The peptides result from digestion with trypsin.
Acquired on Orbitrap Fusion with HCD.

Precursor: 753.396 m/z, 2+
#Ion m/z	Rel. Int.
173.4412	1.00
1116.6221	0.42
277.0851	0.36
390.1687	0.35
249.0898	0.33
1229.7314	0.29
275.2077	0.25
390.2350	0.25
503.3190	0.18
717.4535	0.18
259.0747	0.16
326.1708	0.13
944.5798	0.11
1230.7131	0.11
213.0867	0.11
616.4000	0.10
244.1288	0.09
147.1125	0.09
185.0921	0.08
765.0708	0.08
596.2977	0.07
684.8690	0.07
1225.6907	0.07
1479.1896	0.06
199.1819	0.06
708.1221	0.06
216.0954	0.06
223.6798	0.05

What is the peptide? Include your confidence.
M[Oxidation]ELGDNITLIDKK - near certain, 99%

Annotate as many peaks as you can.
147.1125: y1; 213.0867: b2-CH4SO; 244.1288: internal-DK; 249.0898: a2; 259.0747: b2-H2O; 275.2077: y2; 277.0851: b2; 326.1708: b3-CH4SO; 390.1687: b3; 390.2350: y3; 503.3190: y4; 616.4000: y5; 717.4535: y6; 944.5798: y8; 1116.6221: y10

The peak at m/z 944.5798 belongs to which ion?
The peak at m/z 944.5798 belongs to y8, i.e. the last 8 residues (NITLIDKK), charge 1+.

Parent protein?
Flagellar biosynthesis protein FlhF (flhF, Q18D08), residues 20 to 32.